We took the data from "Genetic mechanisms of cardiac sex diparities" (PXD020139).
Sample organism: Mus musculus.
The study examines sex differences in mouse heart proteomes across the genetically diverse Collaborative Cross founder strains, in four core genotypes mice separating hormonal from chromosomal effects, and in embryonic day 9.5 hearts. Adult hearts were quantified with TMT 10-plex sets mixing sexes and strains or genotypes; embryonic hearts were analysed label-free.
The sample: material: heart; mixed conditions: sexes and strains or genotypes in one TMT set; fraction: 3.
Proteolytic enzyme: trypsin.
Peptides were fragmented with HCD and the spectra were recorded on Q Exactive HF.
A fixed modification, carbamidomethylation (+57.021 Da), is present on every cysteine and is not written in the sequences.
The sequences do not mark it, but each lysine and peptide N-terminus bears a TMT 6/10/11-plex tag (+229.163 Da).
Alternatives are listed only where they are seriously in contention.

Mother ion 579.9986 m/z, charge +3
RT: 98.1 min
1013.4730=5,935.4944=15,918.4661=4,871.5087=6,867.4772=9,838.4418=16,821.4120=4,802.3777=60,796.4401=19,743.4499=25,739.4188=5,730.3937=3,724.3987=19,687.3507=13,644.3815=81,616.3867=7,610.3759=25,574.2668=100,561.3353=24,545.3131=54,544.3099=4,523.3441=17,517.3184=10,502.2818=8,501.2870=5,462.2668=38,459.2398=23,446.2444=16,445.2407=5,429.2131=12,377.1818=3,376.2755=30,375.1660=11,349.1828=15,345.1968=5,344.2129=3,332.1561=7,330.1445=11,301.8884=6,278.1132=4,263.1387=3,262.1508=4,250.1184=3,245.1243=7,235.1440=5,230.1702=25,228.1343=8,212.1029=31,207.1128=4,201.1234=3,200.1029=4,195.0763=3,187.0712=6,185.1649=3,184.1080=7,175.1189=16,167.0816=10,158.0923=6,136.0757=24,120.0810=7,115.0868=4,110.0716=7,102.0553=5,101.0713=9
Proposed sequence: DTVVVQAGESFK (0.99)
PTMs: only the fixed ones
Chemical formula: C72[13C]8H130N16[15N]2O24
Theoretical neutral mass: 1736.9714 Da
Precursor error: +1.5 ppm
Backbone bonds with an ion: 11 of 11
Precursor neutral mass: 1736.974 Da
Fragment matches: 101.0713 is Imm-Q | 102.0553 is Imm-E | 120.0810 is Imm-F | 230.1702 is intact tag | 345.1968 is b1 | 376.2755 is y1 | 446.2444 is b2 | 517.3184 is a3 | 523.3441 is y2 | 545.3131 is b3 | 610.3759 is y3 | 616.3867 is a4 | 644.3815 is b4 | 739.4188 is y4 | 743.4499 is b5 | 796.4401 is y5 | 867.4772 is y6 | 871.5087 is b6
Likely co-fragmented peptide: GGDDLDPNYVLSSR, 3+, precursor 579.63. Ions: 175.1189 is y1 | 262.1508 is y2 | 344.2129 is b2 | 349.1828 is y3 | 459.2398 is b3 | 462.2668 is y4 | 561.3353 is y5 | 574.2668 is b4 | 687.3507 is b5 | 724.3987 is y6 | 802.3777 is b6 | 838.4418 is y7 | 935.4944 is y8 | 1013.4730 is b8